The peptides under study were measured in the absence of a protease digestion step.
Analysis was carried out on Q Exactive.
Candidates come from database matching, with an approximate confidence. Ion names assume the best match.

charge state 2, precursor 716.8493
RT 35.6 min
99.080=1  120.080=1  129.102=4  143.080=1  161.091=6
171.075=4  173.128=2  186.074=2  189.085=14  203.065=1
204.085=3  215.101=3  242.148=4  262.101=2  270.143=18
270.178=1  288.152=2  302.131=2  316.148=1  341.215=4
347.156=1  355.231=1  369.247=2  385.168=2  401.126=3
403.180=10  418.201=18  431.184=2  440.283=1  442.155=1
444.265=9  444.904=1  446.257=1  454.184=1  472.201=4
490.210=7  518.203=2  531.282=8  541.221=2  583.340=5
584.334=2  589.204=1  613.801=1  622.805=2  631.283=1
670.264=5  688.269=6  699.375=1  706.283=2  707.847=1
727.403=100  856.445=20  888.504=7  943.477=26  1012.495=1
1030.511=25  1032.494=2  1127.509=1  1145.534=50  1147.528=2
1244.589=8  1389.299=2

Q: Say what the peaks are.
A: 161.09 (a_2), 171.08 (b_2-H2O), 189.09 (b_2), 203.07 (int(DS)), 215.10 (int(VD)), 262.10 (y_2), 270.14 (b_3-H2O), 288.15 (b_3), 302.13 (int(VDS)), 316.15 (int(TVD)), 385.17 (b_4-H2O), 403.18 (b_4), 418.20 (y_3), 472.20 (b_5-H2O), 490.21 (b_5), 531.28 (y_4), 613.80 (y_11-H2O^2+), 622.81 (y_11^2+), 688.27 (b_7-H2O), 706.28 (b_7), 727.40 (y_6), 856.45 (y_7), 943.48 (y_8), 1012.50 (y_9-H2O), 1030.51 (y_9), 1145.53 (y_10)

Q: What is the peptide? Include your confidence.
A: STVDSSEPVIRDQ
Match probability: 0.99
Lower-ranked matches: -

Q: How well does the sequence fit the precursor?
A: By calculation the m/z is 716.8494, which means an error of -0.1 ppm.